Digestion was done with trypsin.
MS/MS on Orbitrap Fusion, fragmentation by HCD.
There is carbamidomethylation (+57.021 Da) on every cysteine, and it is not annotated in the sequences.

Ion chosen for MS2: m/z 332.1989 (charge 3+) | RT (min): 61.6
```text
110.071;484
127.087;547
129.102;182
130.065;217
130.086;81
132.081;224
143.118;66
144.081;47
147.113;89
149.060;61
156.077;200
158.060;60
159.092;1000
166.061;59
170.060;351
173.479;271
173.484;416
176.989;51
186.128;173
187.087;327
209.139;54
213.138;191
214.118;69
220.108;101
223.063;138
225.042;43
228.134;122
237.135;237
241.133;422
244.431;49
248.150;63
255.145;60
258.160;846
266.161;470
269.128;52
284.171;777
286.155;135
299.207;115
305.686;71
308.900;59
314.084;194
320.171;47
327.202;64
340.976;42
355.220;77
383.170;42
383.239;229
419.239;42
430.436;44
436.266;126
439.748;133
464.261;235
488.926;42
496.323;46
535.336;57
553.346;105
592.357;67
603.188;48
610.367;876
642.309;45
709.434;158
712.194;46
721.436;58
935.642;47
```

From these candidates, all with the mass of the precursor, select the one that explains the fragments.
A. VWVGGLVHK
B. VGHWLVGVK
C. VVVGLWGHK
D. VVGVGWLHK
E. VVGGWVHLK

The peptide is VWVGGLVHK (A). Matched b and y ions by option: 10 for A, 1 for B, 2 for C, 2 for D and 2 for E.

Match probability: 98%
Annotated peaks: 159.092: imm W | 610.367: y6+ | 258.160: a2+ | 284.171: y2+ | 110.071: imm H | 266.161: y2-H2O+ | 237.135: internal-VH | 383.239: y3+ | 129.102: y1-H2O+ | 709.434: y7+ | 286.155: b2+ | 439.748: y8-NH3++ | 228.134: internal-GGL | 553.346: y5+ | 147.113: y1+ | 130.086: y1-NH3+ | 355.220: y7++ | 305.686: y6++ | 214.118: internal-VGG | 327.202: internal-VGGL | 209.139: internal-VH-CO | 496.323: y4+